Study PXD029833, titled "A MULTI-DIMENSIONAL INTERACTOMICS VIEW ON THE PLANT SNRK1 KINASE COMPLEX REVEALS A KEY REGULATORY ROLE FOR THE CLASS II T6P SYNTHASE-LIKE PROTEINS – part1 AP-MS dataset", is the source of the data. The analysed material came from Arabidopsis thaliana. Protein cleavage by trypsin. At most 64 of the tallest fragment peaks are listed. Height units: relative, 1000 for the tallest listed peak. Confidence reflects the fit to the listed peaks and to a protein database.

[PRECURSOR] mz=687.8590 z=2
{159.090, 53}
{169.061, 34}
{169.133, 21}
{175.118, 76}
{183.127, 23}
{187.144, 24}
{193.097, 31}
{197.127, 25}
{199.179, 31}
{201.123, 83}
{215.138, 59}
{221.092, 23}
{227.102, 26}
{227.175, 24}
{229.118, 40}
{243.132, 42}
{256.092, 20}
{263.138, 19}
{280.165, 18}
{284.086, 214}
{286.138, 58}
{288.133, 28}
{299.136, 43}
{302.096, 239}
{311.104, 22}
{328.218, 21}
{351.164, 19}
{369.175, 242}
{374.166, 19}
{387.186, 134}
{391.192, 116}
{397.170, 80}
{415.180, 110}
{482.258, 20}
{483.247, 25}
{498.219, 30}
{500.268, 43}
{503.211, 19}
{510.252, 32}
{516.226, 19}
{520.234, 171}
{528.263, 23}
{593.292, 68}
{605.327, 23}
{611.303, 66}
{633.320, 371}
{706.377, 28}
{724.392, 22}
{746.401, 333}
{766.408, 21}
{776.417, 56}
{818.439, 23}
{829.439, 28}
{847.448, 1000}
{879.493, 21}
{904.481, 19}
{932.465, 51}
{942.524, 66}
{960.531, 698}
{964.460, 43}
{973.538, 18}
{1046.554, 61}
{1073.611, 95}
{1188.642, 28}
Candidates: {"EGDILTLLESER": "99%"}
Elemental formula: C58H99N15O23 | Calculated mass: 1373.7038 Da | Error: -0.3 ppm
Annotated peaks: 169.061 is b2-H2O | 175.118 is y1 | 187.144 is internal-LT-CO | 197.127 is internal-LT-H2O | 199.179 is internal-IL-CO | 201.123 is internal-DI-CO | 215.138 is internal-LT | 227.175 is internal-IL | 229.118 is internal-DI | 243.132 is internal-LE | 284.086 is b3-H2O | 286.138 is internal-GDI | 302.096 is b3 | 374.166 is y3-NH3 | 387.186 is a4 | 391.192 is y3 | 397.170 is b4-H2O | 415.180 is b4 | 500.268 is a5 | 503.211 is y4-NH3 | 510.252 is b5-H2O | 520.234 is y4 | 528.263 is b5 | 611.303 is b6-H2O | 633.320 is y5 | 746.401 is y6 | 829.439 is y7-H2O | 847.448 is y7 | 942.524 is y8-H2O | 960.531 is y8 | 1073.611 is y9 | 1188.642 is y10